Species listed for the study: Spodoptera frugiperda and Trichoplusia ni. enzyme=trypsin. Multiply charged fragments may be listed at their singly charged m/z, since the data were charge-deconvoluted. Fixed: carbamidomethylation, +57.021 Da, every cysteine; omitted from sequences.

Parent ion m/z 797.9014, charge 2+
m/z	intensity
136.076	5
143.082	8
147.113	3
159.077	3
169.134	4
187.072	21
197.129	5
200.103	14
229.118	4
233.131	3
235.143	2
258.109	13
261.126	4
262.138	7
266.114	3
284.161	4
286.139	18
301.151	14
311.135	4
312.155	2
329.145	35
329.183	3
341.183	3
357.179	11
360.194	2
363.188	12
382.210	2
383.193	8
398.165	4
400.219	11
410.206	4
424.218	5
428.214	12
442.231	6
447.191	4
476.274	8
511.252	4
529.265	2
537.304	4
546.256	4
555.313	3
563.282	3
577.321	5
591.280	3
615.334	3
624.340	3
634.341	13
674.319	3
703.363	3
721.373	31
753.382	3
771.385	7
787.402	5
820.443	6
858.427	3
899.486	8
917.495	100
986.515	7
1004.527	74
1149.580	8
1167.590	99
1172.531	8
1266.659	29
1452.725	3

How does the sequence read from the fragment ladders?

Given a precursor m/z of 797.9014 and a charge of 2+, the neutral mass equals 1593.788 Da.

Stepping through the y ions from the C-terminus, beginning from water plus a proton (19.018):
y1 147.113: +128.095 = K
y2 262.138: +115.025 = D
y3 363.188: +101.050 = T
y4 476.274: +113.086 = L/I
y5 577.321: +101.047 = T
y6 634.341: +57.020 = G
y7 721.373: +87.032 = S
y8 820.443: +99.070 = V
y9 917.495: +97.052 = P
y10 1004.527: +87.032 = S
y11 1167.590: +163.063 = Y
y12 1266.659: +99.069 = V
y? 1452.725: +186.066 = possibly W, or A + D, or E + G (order not shown)
From the final y ion to the whole peptide (MH+): 142.07 = a gap consistent with A + A

Reading the b ions from the N-terminus, with a proton (1.007) as the start:
b2 143.082: +142.075 = a gap consistent with A + A
b3 200.103: +57.021 = G
b4 329.145: +129.042 = E
b5 428.214: +99.069 = V
b6 591.280: +163.066 = Y

From these steps alone: [142.075 Da]GEVYSPVSGTLTDK. Leu and Ile weigh the same, so both are written L.

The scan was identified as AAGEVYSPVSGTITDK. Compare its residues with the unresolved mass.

142.075 Da is AA, whose residues add up to 142.074.
The peptide's calculated mass is 1593.789 Da.

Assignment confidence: confident
Peaks accounted for: 136.076 immonium Y, 143.082 b2, 147.113 y1, 159.077 int. GT, 169.134 int. PV-28, 187.072 int. GE, 197.129 int. PV, 200.103 b3, 229.118 int. EV, 258.109 int. AGE, 262.138 y2, 284.161 int. SPV, 286.139 int. GEV, 301.151 a4, 311.135 b4-18, 329.145 b4, 341.183 int. PVSG, 357.179 int. AGEV, 363.188 y3, 400.219 a5, 410.206 b5-18, 428.214 b5, 442.231 int. PVSGT, 476.274 y4, 555.313 int. PVSGTI, 563.282 a6, 577.321 y5, 591.280 b6, 634.341 y6, 703.363 y7-18, 721.373 y7, 753.382 y15-18^2, 820.443 y8, 899.486 y9-18, 917.495 y9, 986.515 y10-18, 1004.527 y10, 1149.580 y11-18, 1167.590 y11, 1266.659 y12, 1452.725 y14